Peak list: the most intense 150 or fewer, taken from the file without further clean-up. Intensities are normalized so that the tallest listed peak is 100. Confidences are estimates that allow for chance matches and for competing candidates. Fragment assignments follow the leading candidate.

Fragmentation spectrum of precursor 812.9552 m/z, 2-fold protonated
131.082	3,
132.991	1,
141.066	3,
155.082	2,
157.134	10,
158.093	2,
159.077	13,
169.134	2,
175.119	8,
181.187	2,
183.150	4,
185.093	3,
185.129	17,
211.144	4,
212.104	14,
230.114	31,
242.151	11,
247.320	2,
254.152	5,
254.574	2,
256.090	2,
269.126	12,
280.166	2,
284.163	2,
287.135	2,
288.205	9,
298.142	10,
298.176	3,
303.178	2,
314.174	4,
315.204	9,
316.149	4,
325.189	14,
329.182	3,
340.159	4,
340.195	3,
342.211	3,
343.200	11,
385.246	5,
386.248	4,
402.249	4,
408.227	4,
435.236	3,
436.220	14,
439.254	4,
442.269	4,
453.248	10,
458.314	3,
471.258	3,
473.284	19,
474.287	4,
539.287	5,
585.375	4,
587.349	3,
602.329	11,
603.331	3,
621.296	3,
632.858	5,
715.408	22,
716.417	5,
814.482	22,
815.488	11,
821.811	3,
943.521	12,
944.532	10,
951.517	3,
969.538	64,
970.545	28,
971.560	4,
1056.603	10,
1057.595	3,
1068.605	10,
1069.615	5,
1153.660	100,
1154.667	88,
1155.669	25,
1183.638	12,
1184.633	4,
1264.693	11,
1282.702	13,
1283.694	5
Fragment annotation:
| m/z | ion |
|---|---|
| 175.12 | y(1) +R |
| 303.18 | y(2) +Q |
| 402.25 | y(3) +V |
| 473.28 | y(4) +A |
| 602.33 | y(5) +E |
| 715.41 | y(6) +L |
| 943.52 | y(8) +EV |
| 1056.60 | y(9) +L |
| 1153.66 | y(10) +P |
| 185.13 | b(2) +LA |
| 242.15 | b(3) +G |
| 343.20 | b(4) +T |
| 471.26 | b(5) +Q |
| 158.09 | y(1)-NH3 |
| 1264.69 | y(11)-NH3 |
| 632.86 | y(11)-NH3++ |
| 325.19 | b(4)-H2O |
| 453.25 | b(5)-H2O |
| 157.13 | a(2) |
| 315.20 | a(4) |
| 131.08 | internal GT-CO |
| 141.07 | internal GT-H2O |
| 159.08 | internal GT |
| 183.15 | internal PL-CO |
| 211.14 | internal PL |
| 212.10 | internal TQ-H2O |
| 230.11 | internal TQ |
| 269.13 | internal GTQ-H2O |
| 287.14 | internal GTQ |
| 314.17 | internal LEA |
| 439.25 | internal PLEV |
| 474.29 | y(4) M+1 |
| 603.33 | y(5) M+1 |
| 716.42 | y(6) M+1 |
| 944.53 | y(8) M+1 |
| 1154.67 | y(10) M+1 |
| 1155.67 | y(10) M+2 |
Peptide: LAGTQPLEVLEAVQR picked at isotope +1
Probability correct: 85%
Close rivals: none of these, probability 15%
Explained intensity: 63%
Bonds covered: 12 of 14
Taxon: Homo sapiens
Neutral mass: 1623.896 Da (M+1 peak)
Order taken from the database: L1-A2, E8-V9

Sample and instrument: The analysed material came from Homo sapiens. Cleavage enzyme: trypsin. Fragmentation by HCD.